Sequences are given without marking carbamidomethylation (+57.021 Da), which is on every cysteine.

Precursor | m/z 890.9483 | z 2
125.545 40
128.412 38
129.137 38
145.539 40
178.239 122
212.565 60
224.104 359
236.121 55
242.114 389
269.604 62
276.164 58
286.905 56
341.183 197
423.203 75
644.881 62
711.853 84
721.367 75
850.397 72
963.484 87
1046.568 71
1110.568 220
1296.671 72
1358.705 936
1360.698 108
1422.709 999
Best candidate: GTTVPSQFIENAIM[Oxidation]TR
Assignment confidence: 90%
Also possible: none
Mods: oxidation on M14; Matched intensity: 75%; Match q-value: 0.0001; From protein: Ubiquinone biosynthesis protein (LOC113496685, A0A7E5VTY3); Organism: Trichoplusia ni; Residues whose order the peaks leave open: G1-V4, P5-Q7, N11-I13, T15-R16
Marked peaks: 276.16 -> y2; 423.20 -> y3; 721.37 -> y6; 850.40 -> y7; 963.48 -> y8; 1110.57 -> y9; 1422.71 -> y12; 711.85 -> y12^2; 1358.71 -> b13; 1046.57 -> y9-CH4SO; 242.11 -> b3-H2O; 341.18 -> b4-H2O

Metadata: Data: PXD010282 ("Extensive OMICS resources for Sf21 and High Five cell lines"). The study's record names Spodoptera frugiperda and Trichoplusia ni. Sample details: strain: High Five; material: cells; extract: tryptic peptides, high pH reversed-phase prefractionated; method: MaxQuant Andromeda peak list, HCD FTMS. Protease for the digest: trypsin. Processing: isotope clusters collapsed and converted to charge 1; other peaks left as measured.